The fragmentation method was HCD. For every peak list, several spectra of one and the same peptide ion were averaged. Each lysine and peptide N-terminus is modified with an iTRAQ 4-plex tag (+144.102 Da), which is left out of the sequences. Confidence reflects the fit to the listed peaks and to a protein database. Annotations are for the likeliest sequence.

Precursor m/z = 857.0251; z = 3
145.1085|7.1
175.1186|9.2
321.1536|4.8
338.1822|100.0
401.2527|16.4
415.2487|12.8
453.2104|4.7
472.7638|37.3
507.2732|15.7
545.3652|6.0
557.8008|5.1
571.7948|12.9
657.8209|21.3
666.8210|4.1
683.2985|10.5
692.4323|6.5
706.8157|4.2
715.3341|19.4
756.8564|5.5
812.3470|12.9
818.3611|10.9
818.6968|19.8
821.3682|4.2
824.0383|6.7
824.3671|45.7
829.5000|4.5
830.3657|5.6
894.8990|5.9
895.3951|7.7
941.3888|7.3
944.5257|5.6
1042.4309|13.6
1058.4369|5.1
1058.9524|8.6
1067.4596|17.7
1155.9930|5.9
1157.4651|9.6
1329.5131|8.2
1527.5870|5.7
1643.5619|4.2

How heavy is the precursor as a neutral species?
Subtract 1.00728 from the m/z and multiply the result by 3: 2568.053 Da.

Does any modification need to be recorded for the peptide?
Yes, specifically phosphorylation on S6.

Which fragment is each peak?
y2 (338.1822), parent-H3PO4^3 (824.3671), b5^2 (472.7638), b9-H3PO4^2 (657.8209), b10-H3PO4^2 (715.3341), b16-H3PO4^2 (1067.4596), b6-H3PO4^2 (507.2732), y8 (1042.4309), y6 (812.3470), b7-H3PO4^2 (571.7948), b4^2 (415.2487), y5 (683.2985), y9 (1157.4651), y1 (175.1186), b15^2 (1058.9524), y11 (1329.5131), b13-H3PO4^2 13C (895.3951), y7 (941.3888), cleaved tag (145.1085), b3 (692.4323), b2 (545.3652), b13-H3PO4^2 (894.8990), b5 (944.5257), b12-H3PO4^2 (830.3657), y2-NH3 (321.1536), y3 (453.2104), b4 (829.5000), b9^2 (706.8157)

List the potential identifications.
QKFHDS(+79.97)EGDDTEETEDYR
Confidence: firm, 99%